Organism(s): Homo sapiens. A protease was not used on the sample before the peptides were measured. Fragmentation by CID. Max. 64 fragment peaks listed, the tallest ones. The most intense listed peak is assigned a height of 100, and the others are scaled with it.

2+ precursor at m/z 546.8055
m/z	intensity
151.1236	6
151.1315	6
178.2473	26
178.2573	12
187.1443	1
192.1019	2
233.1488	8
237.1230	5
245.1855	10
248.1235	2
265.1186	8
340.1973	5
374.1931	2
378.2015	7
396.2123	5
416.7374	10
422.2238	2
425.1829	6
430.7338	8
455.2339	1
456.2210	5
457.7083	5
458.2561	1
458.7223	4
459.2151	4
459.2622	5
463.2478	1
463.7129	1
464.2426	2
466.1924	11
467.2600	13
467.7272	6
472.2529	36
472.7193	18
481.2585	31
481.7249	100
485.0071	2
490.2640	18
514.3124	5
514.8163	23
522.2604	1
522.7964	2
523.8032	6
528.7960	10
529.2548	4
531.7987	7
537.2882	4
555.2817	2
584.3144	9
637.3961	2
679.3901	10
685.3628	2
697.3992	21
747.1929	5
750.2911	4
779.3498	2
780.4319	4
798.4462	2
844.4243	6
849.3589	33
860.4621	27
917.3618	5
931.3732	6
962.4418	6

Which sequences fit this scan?
SPRDKIYTI
P(correct): 99%

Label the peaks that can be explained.
ion	m/z
y(2)	233.1488
y(3)	396.2123
y(5)	637.3961
b(4)	456.2210
b(5)	584.3144
b(6)	697.3992
b(7)	860.4621
b(7)++	430.7338
b(8)++	481.2585
y(3)-H2O	378.2015
b(6)-H2O	679.3901
b(6)-H2O++	340.1973
b(7)-NH3++	422.2238
b(8)-H2O++	472.2529